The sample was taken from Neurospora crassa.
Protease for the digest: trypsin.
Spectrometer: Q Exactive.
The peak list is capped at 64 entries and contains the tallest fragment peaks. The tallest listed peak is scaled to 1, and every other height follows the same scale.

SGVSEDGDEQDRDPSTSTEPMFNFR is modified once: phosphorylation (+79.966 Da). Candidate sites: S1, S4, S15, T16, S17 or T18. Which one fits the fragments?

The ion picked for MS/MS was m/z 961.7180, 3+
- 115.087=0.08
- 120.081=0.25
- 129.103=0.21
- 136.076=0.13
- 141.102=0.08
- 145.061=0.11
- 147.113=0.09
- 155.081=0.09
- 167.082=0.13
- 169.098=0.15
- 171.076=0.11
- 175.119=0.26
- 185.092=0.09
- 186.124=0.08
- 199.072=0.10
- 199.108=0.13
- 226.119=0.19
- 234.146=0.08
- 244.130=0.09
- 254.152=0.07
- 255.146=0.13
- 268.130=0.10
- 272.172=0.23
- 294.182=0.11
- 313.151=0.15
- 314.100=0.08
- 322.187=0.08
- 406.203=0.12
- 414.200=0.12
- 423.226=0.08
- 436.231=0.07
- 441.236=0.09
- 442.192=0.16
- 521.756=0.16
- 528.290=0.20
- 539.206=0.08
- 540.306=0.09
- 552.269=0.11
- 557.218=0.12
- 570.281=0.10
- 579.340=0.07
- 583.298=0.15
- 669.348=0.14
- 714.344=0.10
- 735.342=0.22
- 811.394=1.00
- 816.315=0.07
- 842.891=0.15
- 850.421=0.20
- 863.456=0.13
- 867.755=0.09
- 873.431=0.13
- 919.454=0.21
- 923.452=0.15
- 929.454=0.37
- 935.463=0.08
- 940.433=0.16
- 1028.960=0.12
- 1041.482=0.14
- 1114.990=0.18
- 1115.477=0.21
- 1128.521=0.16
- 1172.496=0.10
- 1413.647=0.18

On the basis of b2 at 145.061 and b3 at 244.130, the site that fits is S4, not S1. What is seen for y14++ at 842.891, y19++ at 1114.990 and y12 at 1413.647 fits S4 and does not fit S15. S4, not T16, is consistent with y14++ at 842.891, y19++ at 1114.990 and y12 at 1413.647. Result: site S4, SGVS(+79.97)EDGDEQDRDPSTSTEPMFNFR.

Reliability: 95%
Ion assignments: 175.12 (y1), 322.19 (y2), 436.23 (y3), 583.30 (y4), 714.34 (y5), 811.39 (y6), 406.20 (y6++), 940.43 (y7), 1041.48 (y8), 1128.52 (y9), 1413.65 (y12), 842.89 (y14++), 1028.96 (y17++), 1114.99 (y19++), 1172.50 (y20++), 145.06 (b2), 244.13 (b3), 226.12 (b3-H2O), 313.15 (b4-H3PO4), 442.19 (b5-H3PO4), 557.22 (b6-H3PO4), 167.08 (internal PS-H2O), 185.09 (internal PS), 120.08 (immonium F)